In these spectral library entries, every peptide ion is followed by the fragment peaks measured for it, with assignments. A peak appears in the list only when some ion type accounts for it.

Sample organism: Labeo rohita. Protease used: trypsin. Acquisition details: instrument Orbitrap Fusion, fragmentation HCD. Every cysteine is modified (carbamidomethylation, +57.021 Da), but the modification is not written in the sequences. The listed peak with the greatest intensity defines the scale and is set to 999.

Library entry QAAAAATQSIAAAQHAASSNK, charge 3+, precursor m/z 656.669
m/z=101.069, I=321 [a1]
m/z=129.100, I=262 [y1-18]
m/z=143.080, I=136 [AA internal]
m/z=172.106, I=356 [a2]
m/z=182.090, I=191 [b2-18]
m/z=183.074, I=129 [b2-17]
m/z=200.101, I=454 [b2]
m/z=212.101, I=228 [TQ-18 internal]
m/z=214.116, I=174 [AAA internal]
m/z=230.111, I=245 [TQ internal]
m/z=254.111, I=334 [b3-17]
m/z=271.137, I=323 [b3]
m/z=325.148, I=691 [b4-17]
m/z=396.184, I=424 [b5-17]
m/z=435.215, I=190 [y4]
m/z=466.235, I=173 [b6-18]
m/z=492.744, I=123 [y10^2+]
m/z=506.253, I=189 [y5]
m/z=528.262, I=172 [y11^2+]
m/z=577.289, I=275 [y6]
m/z=628.318, I=218 [y13^2+]
m/z=650.659, I=501 [precursor-18^3+]
m/z=683.838, I=184 [y14-17^2+]
m/z=692.347, I=159 [y14^2+]
m/z=714.349, I=385 [y7]
m/z=742.870, I=296 [y15^2+]
m/z=778.388, I=294 [y16^2+]
m/z=782.373, I=222 [b9-18]
m/z=813.906, I=198 [y17^2+]
m/z=814.410, I=227 [y17^2+ 13C]
m/z=842.403, I=238 [y8]
m/z=849.420, I=126 [y18^2+]
m/z=884.944, I=148 [y19^2+]
m/z=913.440, I=455 [y9]
m/z=984.478, I=564 [y10]
m/z=1055.513, I=999 [y11]
m/z=1168.594, I=249 [y12]
m/z=1255.627, I=373 [y13]
Certainty: 0.99